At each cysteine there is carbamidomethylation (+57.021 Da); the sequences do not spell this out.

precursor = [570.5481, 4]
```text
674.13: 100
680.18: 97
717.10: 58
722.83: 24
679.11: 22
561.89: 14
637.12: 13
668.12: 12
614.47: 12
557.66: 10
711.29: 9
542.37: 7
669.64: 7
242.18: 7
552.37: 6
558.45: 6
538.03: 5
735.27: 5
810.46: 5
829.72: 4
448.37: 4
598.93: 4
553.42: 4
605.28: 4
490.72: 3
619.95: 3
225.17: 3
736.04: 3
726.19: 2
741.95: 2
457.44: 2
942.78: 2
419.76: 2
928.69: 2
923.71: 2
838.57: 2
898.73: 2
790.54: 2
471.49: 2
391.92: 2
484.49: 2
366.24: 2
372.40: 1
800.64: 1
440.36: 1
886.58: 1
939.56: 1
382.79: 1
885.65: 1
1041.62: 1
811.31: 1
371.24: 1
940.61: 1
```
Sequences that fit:
#1 LQEDK[+8.0142]GMIELFEHTFGLQK[+8.0142] (99%)
PTMs: a heavy SILAC label on K5 and a heavy SILAC label on K19
Chemical formula: C90[13C]12H159N21[15N]4O31S
Mass error: -0.2 ppm
Organism: Staphylococcus aureus
Fragment matches:
| m/z | ion |
|---|---|
| 674.13 | y17-H2O^3 |
| 680.18 | y17^3 |
| 717.10 | y18-H2O^3 or y18-NH3^3 |
| 722.83 | y18^3 |
| 679.11 | y11^2 |
| 637.12 | y16^3 |
| 614.47 | y10^2 |
| 557.66 | y9^2 |
| 242.18 | b2 |
| 810.46 | b7 |
| 829.72 | y14^2 |
| 598.93 | y15^3 |
| 490.72 | y12^3 |
| 225.17 | b2-NH3 |
| 942.78 | b16^2 |
| 419.76 | y7^2 |
| 811.31 | b7 13C |

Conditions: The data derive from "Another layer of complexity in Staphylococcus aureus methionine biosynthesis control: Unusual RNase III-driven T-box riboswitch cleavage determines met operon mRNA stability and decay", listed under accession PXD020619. The sample was prepared from Staphylococcus aureus subsp. aureus str. Newman. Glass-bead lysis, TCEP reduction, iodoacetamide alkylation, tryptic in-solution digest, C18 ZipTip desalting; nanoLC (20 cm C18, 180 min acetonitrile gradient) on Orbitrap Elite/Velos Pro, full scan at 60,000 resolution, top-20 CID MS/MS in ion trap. Experimental condition: strain: Newman; material: cells; medium: chemically defined medium without methionine; treatment: methionine addition after methionine deprivation; dose: 10 mM methionine. The proteins underwent trypsin digestion. Fragment tolerance: 0.5 m/z.